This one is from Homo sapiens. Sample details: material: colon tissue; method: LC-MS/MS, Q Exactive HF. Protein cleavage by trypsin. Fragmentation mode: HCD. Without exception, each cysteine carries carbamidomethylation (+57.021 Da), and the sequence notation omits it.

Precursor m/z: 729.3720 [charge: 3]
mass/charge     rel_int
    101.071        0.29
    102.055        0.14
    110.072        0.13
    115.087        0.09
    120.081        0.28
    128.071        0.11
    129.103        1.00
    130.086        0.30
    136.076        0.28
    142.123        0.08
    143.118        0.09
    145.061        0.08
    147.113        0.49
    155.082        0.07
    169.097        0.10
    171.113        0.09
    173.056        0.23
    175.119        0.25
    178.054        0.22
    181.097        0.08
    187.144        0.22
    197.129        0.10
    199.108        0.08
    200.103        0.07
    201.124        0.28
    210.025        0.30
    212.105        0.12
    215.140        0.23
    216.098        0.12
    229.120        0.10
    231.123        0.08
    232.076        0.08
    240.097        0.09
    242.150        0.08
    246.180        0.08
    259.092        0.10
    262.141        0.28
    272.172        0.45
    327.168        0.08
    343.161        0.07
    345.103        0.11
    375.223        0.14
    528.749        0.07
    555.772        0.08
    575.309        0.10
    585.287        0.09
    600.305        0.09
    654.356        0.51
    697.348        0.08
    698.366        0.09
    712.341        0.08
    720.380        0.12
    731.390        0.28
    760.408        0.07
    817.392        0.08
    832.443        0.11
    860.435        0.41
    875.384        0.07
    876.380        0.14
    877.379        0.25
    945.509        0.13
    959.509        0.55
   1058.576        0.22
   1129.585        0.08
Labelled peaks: Q immonium (101.071), E immonium (102.055), y1-H2O+ (129.103), y1-NH3+ (130.086), a2+ (145.061), y1+ (147.113), b2+ (173.056), y2+ (262.141), int(PTQ) (327.168), b4+ (345.103), y3+ (375.223), b10++ (528.749), y6+ (731.390), y7+ (860.435), y8+ (959.509), y9+ (1058.576)
ID: DGGDKKEPTQAVVEEQVLDK via the M+1 peak, highly likely
Monoisotopic mass: 2184.0910 Da; Share of listed intensity explained: 41%; Bonds covered: 10 of 19; Protein: Band 4.1-like protein 2 (EPB41L2, O43491); Position in protein: 95-114; Measured neutral mass: 2185.094 Da (M+1 peak); Stretches of unproven order: D1-G2, G3-D4, K5-Q10, E15-V17